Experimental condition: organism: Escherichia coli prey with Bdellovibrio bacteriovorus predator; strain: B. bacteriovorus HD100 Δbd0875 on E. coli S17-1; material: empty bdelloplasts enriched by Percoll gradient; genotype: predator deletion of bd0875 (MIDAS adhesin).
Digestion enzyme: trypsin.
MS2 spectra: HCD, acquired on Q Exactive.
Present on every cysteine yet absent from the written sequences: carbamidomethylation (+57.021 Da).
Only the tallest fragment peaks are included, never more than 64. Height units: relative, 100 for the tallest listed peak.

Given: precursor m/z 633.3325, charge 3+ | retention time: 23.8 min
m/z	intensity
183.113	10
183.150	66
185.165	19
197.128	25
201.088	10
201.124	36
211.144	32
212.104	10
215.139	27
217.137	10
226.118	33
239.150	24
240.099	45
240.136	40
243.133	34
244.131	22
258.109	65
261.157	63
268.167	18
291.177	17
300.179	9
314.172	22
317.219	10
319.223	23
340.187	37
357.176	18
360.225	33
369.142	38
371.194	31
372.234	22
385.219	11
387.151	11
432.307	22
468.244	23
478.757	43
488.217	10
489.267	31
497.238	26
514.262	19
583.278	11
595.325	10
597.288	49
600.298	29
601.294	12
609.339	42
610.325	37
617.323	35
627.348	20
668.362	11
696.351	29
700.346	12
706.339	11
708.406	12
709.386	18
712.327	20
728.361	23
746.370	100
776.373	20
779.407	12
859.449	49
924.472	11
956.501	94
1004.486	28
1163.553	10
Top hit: QKQEIVTDPLEQEVNK, confident, 99%
Chemical formula: C81H136N22O30; Calculated mass: 1896.9793 Da; Explained intensity: 77%; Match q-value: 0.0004; Termini: one end was not made by the enzyme
Fragment assignments: 183.113 internal VT-H2O | 183.150 internal PL-CO | 201.124 internal VT | 211.144 internal PL | 215.139 internal EI-CO | 239.150 b2-H2O | 240.099 internal QE-H2O | 240.136 b2-NH3 | 243.133 internal EI | 244.131 y2-NH3 | 258.109 internal QE | 261.157 y2 | 314.172 b5++ | 340.187 internal PLE | 357.176 internal QEV | 360.225 y3 | 369.142 internal EQE-H2O | 371.194 internal QEI | 385.219 b3 | 387.151 internal EQE | 468.244 internal PLEQ | 478.757 y8++ | 489.267 y4 | 497.238 b4-NH3 | 514.262 b4 | 597.288 internal PLEQE | 600.298 y5-NH3 | 609.339 b5-H2O | 610.325 b5-NH3 | 617.323 y5 | 627.348 b5 | 696.351 b12-H2O++ | 708.406 b6-H2O | 709.386 b6-NH3 | 728.361 y6-H2O | 746.370 y6 | 859.449 y7 | 924.472 b8-H2O | 956.501 y8